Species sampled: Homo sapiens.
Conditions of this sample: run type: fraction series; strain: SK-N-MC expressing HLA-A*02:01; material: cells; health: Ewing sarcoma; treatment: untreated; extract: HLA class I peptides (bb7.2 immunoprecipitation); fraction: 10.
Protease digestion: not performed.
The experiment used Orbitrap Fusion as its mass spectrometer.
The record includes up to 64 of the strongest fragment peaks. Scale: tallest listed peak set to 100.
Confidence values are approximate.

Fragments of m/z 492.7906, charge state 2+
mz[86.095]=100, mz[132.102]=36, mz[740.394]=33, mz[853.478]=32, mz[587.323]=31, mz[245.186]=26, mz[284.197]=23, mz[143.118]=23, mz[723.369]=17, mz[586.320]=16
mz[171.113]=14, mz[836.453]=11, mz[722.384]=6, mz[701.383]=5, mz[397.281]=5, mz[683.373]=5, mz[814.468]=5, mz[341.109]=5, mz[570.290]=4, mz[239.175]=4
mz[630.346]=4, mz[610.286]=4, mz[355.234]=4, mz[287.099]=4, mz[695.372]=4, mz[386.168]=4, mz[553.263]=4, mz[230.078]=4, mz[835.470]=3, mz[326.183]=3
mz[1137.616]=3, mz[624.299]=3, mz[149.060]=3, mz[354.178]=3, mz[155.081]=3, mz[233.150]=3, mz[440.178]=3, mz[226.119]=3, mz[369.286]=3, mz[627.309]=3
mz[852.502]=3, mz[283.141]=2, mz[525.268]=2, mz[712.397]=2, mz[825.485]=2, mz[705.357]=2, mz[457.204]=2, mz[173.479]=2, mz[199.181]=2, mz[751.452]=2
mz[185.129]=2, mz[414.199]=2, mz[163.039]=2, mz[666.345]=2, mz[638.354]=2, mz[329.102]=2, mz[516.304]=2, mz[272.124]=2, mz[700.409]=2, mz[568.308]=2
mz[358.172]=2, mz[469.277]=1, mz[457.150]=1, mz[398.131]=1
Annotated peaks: 132.102 (y1) | 245.186 (y2) | 516.304 (y5) | 630.346 (y6) | 701.383 (y7) | 814.468 (y8) | 171.113 (b2) | 284.197 (b3) | 355.234 (b4) | 469.277 (b5) | 740.394 (b8) | 853.478 (b9) | 683.373 (y7-H2O) | 624.299 (b7-NH3) | 722.384 (b8-H2O) | 723.369 (b8-NH3) | 835.470 (b9-H2O) | 836.453 (b9-NH3) | 143.118 (a2) | 712.397 (a8) | 825.485 (a9) | 185.129 (int LA) | 230.078 (int ND) | 272.124 (int DGV) | 287.099 (int NDG) | 386.168 (int NDGV) | 414.199 (int LAND) | 86.095 (immonium L/I)
Best hit: GILANDGVLL
Assignment confidence: almost certain
Other possibilities: none close
Modifications: none | Chemical formula: C44H77N11O14 | Monoisotopic mass: 983.5651 Da | Protein: Proteasome subunit alpha type-4 (PSMA4, P25789)